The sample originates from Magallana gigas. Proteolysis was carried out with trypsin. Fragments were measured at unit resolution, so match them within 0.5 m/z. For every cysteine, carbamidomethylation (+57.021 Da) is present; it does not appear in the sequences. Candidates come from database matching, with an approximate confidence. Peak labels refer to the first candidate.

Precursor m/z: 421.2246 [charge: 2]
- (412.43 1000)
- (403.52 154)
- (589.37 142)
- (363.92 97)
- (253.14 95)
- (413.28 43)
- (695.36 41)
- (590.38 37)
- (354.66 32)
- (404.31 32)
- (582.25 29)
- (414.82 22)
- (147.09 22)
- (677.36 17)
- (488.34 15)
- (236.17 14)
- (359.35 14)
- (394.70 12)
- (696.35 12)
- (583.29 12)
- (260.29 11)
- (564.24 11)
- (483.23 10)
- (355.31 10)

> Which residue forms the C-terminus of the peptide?
Lysine (K).

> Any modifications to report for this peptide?
No.

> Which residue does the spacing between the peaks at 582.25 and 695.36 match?
The two peaks differ by 113.11; this matches leucine or isoleucine (L/I), residue mass 113.08.

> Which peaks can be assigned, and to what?
147.09 -> y1 +K; 589.37 -> y5; 363.92 -> y6^2+ +H; 253.14 -> b2 +DH; 483.23 -> b4 +TE; 582.25 -> b5 +V; 695.36 -> b6 +I; 354.66 -> y6-H2O^2+; 564.24 -> b5-H2O; 677.36 -> b6-H2O; 412.43 -> precursor-H2O^2+; 583.29 -> b5 M+1; 590.38 -> y5 M+1; 696.35 -> b6 M+1

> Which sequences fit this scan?
DHTEVIK
Posterior probability: 99%